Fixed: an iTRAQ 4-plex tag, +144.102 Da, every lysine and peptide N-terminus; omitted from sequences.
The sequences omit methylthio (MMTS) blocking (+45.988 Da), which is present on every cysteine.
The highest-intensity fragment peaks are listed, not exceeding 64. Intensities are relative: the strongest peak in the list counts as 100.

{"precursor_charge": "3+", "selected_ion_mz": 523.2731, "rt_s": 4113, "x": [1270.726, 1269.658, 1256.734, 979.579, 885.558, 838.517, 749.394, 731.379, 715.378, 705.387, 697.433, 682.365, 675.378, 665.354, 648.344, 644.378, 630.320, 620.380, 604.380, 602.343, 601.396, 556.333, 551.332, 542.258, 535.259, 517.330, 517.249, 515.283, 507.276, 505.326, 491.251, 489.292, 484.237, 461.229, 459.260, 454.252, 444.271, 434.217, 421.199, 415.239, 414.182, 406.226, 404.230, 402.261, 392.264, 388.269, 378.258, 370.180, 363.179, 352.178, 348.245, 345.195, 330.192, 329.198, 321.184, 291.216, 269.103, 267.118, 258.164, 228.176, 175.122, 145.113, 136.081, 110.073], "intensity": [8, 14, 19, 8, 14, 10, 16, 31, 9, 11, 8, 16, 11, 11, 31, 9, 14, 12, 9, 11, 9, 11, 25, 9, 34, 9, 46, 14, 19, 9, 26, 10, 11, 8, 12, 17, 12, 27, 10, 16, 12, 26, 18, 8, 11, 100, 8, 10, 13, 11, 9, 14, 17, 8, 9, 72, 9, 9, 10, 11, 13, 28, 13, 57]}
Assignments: 388.269 y2, 291.216 y1, 110.073 H immonium, 517.249 b4-H2O, 535.259 b4, 648.344 b5, 731.379 b6-H2O, 434.217 b3, 406.226 a3, 551.332 y3, 749.394 b6, 682.365 y4, 363.179 b2, 665.354 y4-NH3, 269.103 int HM
Sequences that fit:
* MSATITHMYPK (99%)
Chemical formula: C64[13C]6H114N16[15N]2O18S2; Calculated monoisotopic mass: 1566.8142 Da; Precursor mass error: -10.7 ppm; Intensity explained: 47%; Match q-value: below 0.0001; Precursor neutral mass: 1566.797 Da; Residues the ladder does not order: M1-S2

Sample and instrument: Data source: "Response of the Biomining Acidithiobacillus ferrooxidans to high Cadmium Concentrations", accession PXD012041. The sample originates from Acidithiobacillus ferrooxidans ATCC 53993. The sample: strain: ATCC 53993; material: cells; itraq mix: control (114), adapted to 100 mM CdSO4 (115), 60 min shock in 75 mM CdSO4 (116). Digest: trypsin. Instrument = TripleTOF 5600.